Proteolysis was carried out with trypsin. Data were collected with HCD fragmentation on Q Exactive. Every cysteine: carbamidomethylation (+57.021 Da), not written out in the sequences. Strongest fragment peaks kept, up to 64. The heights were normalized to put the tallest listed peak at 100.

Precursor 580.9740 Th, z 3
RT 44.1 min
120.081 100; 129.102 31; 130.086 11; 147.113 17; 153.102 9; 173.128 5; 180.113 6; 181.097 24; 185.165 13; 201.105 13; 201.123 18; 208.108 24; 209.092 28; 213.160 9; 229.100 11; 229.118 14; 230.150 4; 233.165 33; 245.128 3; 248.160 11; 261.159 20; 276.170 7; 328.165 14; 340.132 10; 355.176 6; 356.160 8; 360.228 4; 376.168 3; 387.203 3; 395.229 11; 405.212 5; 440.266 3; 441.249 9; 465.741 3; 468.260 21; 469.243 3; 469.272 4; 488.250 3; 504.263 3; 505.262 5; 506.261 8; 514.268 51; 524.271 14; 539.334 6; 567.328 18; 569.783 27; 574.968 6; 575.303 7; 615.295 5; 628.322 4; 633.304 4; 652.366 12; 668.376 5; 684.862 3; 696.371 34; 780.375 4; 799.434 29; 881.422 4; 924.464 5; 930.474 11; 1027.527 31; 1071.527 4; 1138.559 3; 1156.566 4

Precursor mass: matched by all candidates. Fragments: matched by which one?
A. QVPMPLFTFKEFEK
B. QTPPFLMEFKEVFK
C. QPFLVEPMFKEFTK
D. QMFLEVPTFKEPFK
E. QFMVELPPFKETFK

C, i.e. QPFLVEPMFKEFTK.

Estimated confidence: 99%
Annotated peaks:
120.081: immonium F
129.102: y1-H2O+
130.086: y1-NH3+
147.113: y1+
185.165: internal-LV-CO
201.105: internal-PM-CO
201.123: internal-VE-CO
208.108: b2-H2O+
209.092: b2-NH3+
213.160: internal-LV
229.100: internal-PM
229.118: internal-VE
230.150: y2-H2O+
233.165: internal-FL-CO
245.128: internal-PF
248.160: y2+
261.159: internal-FL
276.170: internal-FK
355.176: b3-H2O+
356.160: b3-NH3+
360.228: internal-FLV
376.168: internal-PMF
387.203: internal-FKE-H2O
395.229: y3+
405.212: internal-FKE
465.741: y7++
468.260: b4-H2O+
469.243: b4-NH3+
504.263: internal-PMFK
505.262: y8-H2O++
506.261: y4-H2O+
514.268: y8++
524.271: y4+
567.328: b5-H2O+
569.783: y9-H2O++
574.968: precursor-H2O+++
575.303: precursor-H2O+++ iso1
628.322: y10++
633.304: internal-PMFKE
652.366: y5+
684.862: y11++
696.371: b6-H2O+
780.375: internal-PMFKEF
799.434: y6+
924.464: b8-H2O+
930.474: y7+
1027.527: y8+
1071.527: b9-H2O+
1138.559: y9-H2O+
1156.566: y9+